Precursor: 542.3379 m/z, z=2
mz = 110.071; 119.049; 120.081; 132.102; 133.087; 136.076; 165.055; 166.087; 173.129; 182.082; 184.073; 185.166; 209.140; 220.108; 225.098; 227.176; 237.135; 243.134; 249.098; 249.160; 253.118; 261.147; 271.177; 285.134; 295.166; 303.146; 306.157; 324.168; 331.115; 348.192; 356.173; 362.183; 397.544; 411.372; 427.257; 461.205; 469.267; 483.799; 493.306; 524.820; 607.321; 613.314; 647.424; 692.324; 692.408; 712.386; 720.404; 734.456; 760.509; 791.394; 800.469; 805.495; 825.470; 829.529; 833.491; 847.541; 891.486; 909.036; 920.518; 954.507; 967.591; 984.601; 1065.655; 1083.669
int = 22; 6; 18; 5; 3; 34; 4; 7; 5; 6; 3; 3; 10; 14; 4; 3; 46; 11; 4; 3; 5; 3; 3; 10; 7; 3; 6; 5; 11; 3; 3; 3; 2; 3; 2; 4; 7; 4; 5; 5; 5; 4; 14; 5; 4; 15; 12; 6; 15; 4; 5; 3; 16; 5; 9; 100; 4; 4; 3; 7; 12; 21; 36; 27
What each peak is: {"y1 +L": 132.102, "y5": 647.424, "y6 +I": 760.509, "y7 +S": 847.541, "y8 +H": 984.601, "b2 +VH": 237.135, "b3 +S": 324.168, "y2-17": 271.177, "y7-18": 829.529, "y8-18(2+)": 483.799, "b3-18": 306.157, "a2": 209.140, "precursor": 1083.669, "internal HS": 225.098, "internal SIF": 348.192, "imm. H": 110.071, "imm. F": 120.081}
Putative IDs: {"VHSIFVLRL": 0.99}
Modified residues: none; Calculated monoisotopic mass: 1082.6600 Da; Mass error: +1.1 ppm; Species: Homo sapiens; Order not shown by the fragments: F5-R8

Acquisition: The sample was taken from Homo sapiens. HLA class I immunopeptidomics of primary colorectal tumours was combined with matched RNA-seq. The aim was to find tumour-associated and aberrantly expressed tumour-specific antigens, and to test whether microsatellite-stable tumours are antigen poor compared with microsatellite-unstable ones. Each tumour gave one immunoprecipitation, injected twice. Sample details: material: primary tumor tissue (colon); clinical group: colorectal adenocarcinoma; extract: HLA class I peptides (W6/32 immunoprecipitation). The peptides went into the measurement without being digested by a protease. MS instrument: Orbitrap Ascend.